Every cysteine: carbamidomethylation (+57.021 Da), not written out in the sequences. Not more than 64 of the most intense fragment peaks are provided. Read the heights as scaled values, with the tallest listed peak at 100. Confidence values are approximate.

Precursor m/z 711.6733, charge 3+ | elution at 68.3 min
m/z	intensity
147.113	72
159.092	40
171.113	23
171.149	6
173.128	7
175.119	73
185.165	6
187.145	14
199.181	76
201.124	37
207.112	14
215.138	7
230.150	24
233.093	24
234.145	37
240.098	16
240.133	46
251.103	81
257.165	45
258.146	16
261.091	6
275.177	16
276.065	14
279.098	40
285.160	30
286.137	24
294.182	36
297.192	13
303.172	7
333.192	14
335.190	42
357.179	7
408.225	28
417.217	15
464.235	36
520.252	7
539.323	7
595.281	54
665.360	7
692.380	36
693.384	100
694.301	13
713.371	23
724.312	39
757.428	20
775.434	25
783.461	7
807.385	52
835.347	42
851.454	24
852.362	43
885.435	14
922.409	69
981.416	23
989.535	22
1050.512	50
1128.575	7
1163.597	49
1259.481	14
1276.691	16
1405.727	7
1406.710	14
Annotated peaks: 147.113: y1; 159.092: y3-H2O++; 230.150: a2; 234.145: y2; 240.133: b2-H2O; 258.146: b2; 286.137: internal AVD; 303.172: b5++; 335.190: y3; 464.235: y4; 595.281: y5; 724.312: y6; 757.428: b7-H2O; 775.434: b7; 835.347: y7-NH3; 852.362: y7; 981.416: y8; 989.535: b9
Possible sequences:
1. EKLSFVAVDYEQEMETSK	99%
Mods: none; Molecular formula: C93H145N21O34S; Monoisotopic mass: 2131.9984 Da; Bond coverage: 12 of 17; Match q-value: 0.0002; Observed mass: 2131.998 Da; Order not fixed by the main ion series: E1-K2, L3-F5, V6-A7, V8-D9

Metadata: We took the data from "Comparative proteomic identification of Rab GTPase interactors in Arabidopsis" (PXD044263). Source organism: Arabidopsis thaliana. Sample details: strain: Col-0; material: roots; treatment: naphthyl acetic acid; dose: 5 µM; time: 3 days after treatment (17 days growth); medium: 0.3x Murashige and Skoog, 1% sucrose, liquid; extract: anti-GFP co-immunoprecipitation of crosslinked microsomes. The peptides result from digestion with trypsin. Measured on Q Exactive.